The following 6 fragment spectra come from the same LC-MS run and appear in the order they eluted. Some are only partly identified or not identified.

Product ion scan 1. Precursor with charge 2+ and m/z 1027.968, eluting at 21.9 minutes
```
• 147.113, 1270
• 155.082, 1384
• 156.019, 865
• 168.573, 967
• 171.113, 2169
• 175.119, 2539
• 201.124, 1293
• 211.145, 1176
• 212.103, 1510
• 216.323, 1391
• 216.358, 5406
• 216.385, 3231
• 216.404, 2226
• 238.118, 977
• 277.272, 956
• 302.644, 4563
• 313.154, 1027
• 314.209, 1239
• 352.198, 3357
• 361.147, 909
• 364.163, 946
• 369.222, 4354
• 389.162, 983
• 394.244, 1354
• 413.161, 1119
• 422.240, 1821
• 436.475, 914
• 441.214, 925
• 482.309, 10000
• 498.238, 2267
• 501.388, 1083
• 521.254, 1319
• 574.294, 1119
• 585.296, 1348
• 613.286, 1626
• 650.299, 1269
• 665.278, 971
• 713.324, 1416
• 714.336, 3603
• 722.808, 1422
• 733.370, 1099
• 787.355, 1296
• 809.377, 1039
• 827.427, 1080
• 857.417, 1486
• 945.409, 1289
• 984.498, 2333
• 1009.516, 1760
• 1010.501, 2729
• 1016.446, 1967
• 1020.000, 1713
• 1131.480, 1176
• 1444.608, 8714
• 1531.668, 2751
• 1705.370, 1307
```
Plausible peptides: {"TPGGPLSPSEDASAHETMNR with an M+1 precursor": "very strong"}
Calculated mass: 2052.9171 Da
Bonds covered: 10 of 19
Stretches of unproven order: T1-G4, P5-L6, P8-E10, S13-A14, T17-N19
Peak labels: 171.11 is a2 | 175.12 is y1 | 212.10 is int PGG | 238.12 is b3-H2O | 313.15 is b4 | 422.24 is int PGGPL | 521.25 is y4 | 650.30 is y5 | 665.28 is y12-H2O++ | 722.81 is y13++ | 787.36 is y6 | 945.41 is y8 | 1016.45 is y9 | 1131.48 is y10 | 1444.61 is y13 | 1531.67 is y14

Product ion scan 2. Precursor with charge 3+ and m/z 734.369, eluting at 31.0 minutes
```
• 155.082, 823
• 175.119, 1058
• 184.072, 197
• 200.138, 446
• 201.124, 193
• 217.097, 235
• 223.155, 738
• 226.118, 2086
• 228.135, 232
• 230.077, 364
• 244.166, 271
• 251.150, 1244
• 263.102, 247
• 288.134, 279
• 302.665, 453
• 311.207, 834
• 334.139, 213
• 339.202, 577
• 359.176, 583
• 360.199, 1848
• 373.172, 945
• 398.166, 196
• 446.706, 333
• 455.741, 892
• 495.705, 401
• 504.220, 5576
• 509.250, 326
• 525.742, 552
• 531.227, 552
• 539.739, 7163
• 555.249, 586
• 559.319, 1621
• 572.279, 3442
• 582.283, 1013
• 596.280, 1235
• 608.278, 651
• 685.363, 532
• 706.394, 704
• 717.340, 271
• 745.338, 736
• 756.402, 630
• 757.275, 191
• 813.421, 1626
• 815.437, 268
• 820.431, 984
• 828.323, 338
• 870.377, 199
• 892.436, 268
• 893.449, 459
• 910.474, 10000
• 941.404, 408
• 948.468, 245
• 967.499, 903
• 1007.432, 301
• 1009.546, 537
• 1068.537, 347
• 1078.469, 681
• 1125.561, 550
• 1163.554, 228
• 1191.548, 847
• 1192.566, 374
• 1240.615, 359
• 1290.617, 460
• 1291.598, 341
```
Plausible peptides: {"HLENNHFDALVPGALPDNAR with an M+1 precursor": "very strong"}
Calculated mass: 2199.0821 Da
Bonds covered: 14 of 19
Stretches of unproven order: H1-L2, E3-N5, P16-D17, N18-A19
Peak labels: 155.08 is int PG | 175.12 is y1 | 223.16 is a2 | 226.12 is int PGA | 230.08 is int DN | 251.15 is b2 | 263.10 is int FD | 334.14 is int FDA | 339.20 is int PGAL | 360.20 is y3 | 373.17 is b6++ | 398.17 is int PDNA | 446.71 is b7++ | 455.74 is y9++ | 495.71 is b8-NH3++ | 504.22 is b8++ | 531.23 is b9-NH3++ | 539.74 is b9++ | 555.25 is y5-NH3 | 572.28 is y5 | 596.28 is b10++ | 608.28 is b5 | 685.36 is y6 | 717.34 is a6 | 745.34 is b6 | 756.40 is y7 | 813.42 is y8 | 893.45 is y9-NH3 | 910.47 is y9 | 1007.43 is b8 | 1009.55 is y10 | 1078.47 is b9 | 1163.55 is a10 | 1191.55 is b10 | 1290.62 is b11

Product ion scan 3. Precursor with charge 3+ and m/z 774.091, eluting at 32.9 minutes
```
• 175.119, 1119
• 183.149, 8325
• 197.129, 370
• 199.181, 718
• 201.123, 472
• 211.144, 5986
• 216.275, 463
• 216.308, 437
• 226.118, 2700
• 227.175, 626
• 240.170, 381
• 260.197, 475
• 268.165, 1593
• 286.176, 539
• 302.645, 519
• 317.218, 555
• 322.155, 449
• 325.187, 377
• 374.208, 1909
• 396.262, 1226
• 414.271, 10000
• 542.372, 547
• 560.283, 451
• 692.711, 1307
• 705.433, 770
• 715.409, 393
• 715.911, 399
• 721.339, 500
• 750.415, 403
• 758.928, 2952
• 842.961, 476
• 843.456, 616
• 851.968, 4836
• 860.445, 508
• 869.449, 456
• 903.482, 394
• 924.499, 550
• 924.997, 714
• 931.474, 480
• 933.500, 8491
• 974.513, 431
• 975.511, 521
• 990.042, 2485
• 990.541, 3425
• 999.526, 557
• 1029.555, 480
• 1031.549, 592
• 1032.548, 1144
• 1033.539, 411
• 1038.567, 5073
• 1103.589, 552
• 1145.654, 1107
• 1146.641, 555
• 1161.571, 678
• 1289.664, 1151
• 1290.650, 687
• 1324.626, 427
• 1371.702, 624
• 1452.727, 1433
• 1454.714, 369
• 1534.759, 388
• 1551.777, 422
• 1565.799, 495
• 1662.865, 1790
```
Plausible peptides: {"GSVPLYWSQRPTLEYKPGIK with an M+1 precursor": "very strong"}
Calculated mass: 2318.2423 Da
Bonds covered: 12 of 19
Stretches of unproven order: G1-V3, Q9-R10, P11-E14, I19-K20
Peak labels: 183.15 is int PL-CO | 197.13 is int VP | 211.14 is int PL | 226.12 is b3-H2O | 260.20 is y2 | 268.17 is int PGI | 317.22 is y3 | 374.21 is int PLY | 396.26 is y4-H2O | 414.27 is y4 | 542.37 is y5 | 560.28 is int PLYW | 692.71 is y17+++ | 705.43 is y6 | 715.41 is y12++ | 715.91 is y12++ isotope | 750.42 is y13-NH3++ | 758.93 is y13++ | 842.96 is y14-H2O++ | 843.46 is y14-NH3++ | 851.97 is y14++ | 924.50 is y15-H2O++ | 925.00 is y15-H2O++ isotope | 933.50 is y15++ | 990.04 is y16++ | 990.54 is y16++ isotope | 1029.56 is y17-H2O++ | 1038.57 is y17++ | 1145.65 is y10

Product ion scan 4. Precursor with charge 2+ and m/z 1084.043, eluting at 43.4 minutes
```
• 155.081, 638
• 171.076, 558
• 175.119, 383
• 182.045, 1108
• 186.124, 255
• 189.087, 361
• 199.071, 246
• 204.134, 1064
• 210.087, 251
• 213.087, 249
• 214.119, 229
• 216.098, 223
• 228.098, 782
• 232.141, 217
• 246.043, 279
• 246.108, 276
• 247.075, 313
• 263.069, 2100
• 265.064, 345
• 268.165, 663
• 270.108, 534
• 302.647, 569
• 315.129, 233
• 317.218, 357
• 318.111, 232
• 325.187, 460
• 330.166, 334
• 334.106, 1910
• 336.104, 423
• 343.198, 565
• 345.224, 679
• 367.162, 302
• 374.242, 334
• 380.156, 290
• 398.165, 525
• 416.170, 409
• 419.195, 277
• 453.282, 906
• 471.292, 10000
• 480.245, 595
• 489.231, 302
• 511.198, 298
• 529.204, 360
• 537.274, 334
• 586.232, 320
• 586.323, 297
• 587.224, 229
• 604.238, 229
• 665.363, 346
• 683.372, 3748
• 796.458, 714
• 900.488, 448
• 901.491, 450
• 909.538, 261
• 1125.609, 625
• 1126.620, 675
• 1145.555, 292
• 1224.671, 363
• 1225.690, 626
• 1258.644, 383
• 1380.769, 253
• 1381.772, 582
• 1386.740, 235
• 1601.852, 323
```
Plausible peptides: {"STGSTMGYGVVSELLPDPGLGK with an M+2 precursor": "very strong"}
Calculated mass: 2164.0722 Da
Bonds covered: 13 of 21
Stretches of unproven order: S1-T2, S4-Y8, G9-V10, S12-E13, G21-K22
Peak labels: 155.08 is int PG | 171.08 is b2-H2O | 186.12 is y2-H2O | 189.09 is b2 | 204.13 is y2 | 213.09 is int PD | 228.10 is b3-H2O | 246.11 is b3 | 268.17 is int PGL | 270.11 is int DPG | 315.13 is b4-H2O | 317.22 is y3 | 325.19 is int PGLG | 330.17 is int SEL | 343.20 is int GVVS | 367.16 is int PDPG | 374.24 is y4 | 471.29 is y5 | 480.25 is int PDPGL | 586.32 is y6 | 604.24 is b7-H2O | 665.36 is y7-H2O | 683.37 is y7 | 796.46 is y8 | 909.54 is y9 | 1125.61 is y11 | 1126.62 is y11 isotope | 1224.67 is y12 | 1380.77 is y14 | 1381.77 is y14 isotope

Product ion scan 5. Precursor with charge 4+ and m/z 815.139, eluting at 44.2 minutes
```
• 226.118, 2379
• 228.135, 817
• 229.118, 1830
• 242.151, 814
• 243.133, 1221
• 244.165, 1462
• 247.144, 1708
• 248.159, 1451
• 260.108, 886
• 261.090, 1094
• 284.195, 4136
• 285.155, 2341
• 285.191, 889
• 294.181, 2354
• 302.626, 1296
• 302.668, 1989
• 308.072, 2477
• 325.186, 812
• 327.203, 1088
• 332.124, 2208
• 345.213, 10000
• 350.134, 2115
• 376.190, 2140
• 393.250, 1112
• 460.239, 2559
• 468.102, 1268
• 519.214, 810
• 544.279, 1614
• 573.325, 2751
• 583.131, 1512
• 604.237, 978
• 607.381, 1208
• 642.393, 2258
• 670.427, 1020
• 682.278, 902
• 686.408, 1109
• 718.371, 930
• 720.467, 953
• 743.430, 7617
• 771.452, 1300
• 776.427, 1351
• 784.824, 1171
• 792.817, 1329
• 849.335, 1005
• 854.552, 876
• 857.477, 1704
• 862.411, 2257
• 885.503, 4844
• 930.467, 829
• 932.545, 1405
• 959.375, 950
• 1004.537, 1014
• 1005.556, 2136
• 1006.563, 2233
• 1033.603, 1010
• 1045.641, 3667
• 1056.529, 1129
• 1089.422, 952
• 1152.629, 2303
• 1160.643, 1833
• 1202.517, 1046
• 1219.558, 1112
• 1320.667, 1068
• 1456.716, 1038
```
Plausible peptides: {"VLAMEPNGGYDAMNDRYVDM[+15.9949]IAAGIIDPTK with an M+1 precursor": "weak", "VLAMEPNGGYDAM[+15.9949]NDRYVDMIAAGIIDPTK with an M+1 precursor": "weak", "VLAMEPN[+0.9840]GGYDAMNDRYVDM[+15.9949]IAAGIIDPTK": "very weak"}
Peak labels (best match): 242.15 is int AGI | 248.16 is y2 | 284.20 is b3 | 327.20 is y3-H2O | 332.12 is int AME | 345.21 is y3 | 350.13 is int YDA | 460.24 is y4 | 544.28 is b5 | 573.33 is y5 | 604.24 is int PNGGYD | 686.41 is y6 | 743.43 is y7 | 885.50 is y9

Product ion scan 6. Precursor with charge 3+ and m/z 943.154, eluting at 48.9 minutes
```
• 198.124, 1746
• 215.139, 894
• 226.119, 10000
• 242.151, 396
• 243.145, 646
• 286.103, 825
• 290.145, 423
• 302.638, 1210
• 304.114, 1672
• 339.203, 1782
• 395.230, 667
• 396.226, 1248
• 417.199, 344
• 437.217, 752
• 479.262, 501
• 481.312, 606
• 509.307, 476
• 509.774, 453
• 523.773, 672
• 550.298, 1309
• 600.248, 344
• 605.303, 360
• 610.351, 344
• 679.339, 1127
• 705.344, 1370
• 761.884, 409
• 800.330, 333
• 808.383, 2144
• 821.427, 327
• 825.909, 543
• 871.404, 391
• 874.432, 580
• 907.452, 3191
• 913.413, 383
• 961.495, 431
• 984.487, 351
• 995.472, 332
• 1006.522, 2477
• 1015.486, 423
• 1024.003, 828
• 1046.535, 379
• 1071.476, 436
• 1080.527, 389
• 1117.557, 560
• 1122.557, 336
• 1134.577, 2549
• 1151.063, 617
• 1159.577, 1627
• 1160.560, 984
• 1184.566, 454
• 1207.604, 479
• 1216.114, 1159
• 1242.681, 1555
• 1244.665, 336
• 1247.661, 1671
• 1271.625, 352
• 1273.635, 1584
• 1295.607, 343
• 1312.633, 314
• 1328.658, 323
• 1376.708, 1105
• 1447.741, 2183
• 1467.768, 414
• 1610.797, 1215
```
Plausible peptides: {"GLPQLGTLGAGNHYAEIQVVEEIFDR with an M+1 precursor": "very strong"}
Calculated mass: 2825.4348 Da
Bonds covered: 19 of 25
Stretches of unproven order: G1-L2, P3-Q4, G6-T7, A10-N12, D25-R26
Peak labels: 198.12 is int PQ-CO | 215.14 is int TL | 226.12 is int PQ | 242.15 is int QL | 290.15 is y2 | 339.20 is int LPQ | 396.23 is b4 | 437.22 is y3 | 481.31 is a5 | 509.31 is b5 | 550.30 is y4 | 610.35 is int PQLGTL | 679.34 is y5 | 808.38 is y6 | 874.43 is y14++ | 907.45 is y7 | 995.47 is y17++ | 1006.52 is y8 | 1015.49 is y18-NH3++ | 1024.00 is y18++ | 1080.53 is y19++ | 1117.56 is y9-NH3 | 1122.56 is y20-NH3++ | 1134.58 is y9 | 1151.06 is y21-NH3++ | 1159.58 is y21++ | 1207.60 is y22-NH3++ | 1216.11 is y22++ | 1247.66 is y10 | 1271.63 is y23-NH3++ | 1328.66 is y24++ | 1376.71 is y11 | 1447.74 is y12 | 1610.80 is y13

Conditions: Organism: Echinococcus multilocularis. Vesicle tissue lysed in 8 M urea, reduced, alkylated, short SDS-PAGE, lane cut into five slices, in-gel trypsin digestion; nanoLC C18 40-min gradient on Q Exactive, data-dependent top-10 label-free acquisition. Sample conditions: material: metacestode vesicle tissue; method: nanoLC C18, Q Exactive, data-dependent label-free. Enzyme used for proteolysis: trypsin. Fragmentation | HCD.